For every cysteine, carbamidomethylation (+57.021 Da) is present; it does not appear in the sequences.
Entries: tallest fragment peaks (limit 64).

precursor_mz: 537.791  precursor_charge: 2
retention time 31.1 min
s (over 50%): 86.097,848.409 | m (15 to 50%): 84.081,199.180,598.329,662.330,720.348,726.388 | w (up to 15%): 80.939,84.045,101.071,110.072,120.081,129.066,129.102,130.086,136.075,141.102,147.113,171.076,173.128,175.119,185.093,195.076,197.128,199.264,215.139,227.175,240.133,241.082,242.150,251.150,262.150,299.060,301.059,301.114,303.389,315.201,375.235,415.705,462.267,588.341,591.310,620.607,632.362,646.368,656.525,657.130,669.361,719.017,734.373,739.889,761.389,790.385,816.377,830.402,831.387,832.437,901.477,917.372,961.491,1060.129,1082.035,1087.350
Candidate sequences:
#1 IIQEESLSR (likely)
#2 LLQEESLSR (unlikely)
Peak labels for the leading candidate: 86.097 (Imm-L/I) | 848.409 (y7) | 720.348 (y6) | 199.180 (a2) | 591.310 (y5) | 175.119 (y1) | 831.387 (y7-NH3) | 101.071 (Imm-Q) | 462.267 (y4) | 84.045 (Imm-E-H2O) | 262.150 (y2) | 830.402 (y7-H2O) | 961.491 (y8) | 227.175 (b2) | 242.150 (int(IQ)) | 415.705 (y7-H2O²⁺) | 375.235 (y3)

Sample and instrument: Source organism: Schistosoma mansoni. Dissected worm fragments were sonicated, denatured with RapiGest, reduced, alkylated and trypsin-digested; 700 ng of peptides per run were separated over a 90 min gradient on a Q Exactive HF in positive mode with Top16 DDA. Sample details: material: esophageal fragment of adult worm; time: adult, 45 days after mouse infection. Digestion was done with trypsin. Analysis was carried out on Q Exactive HF.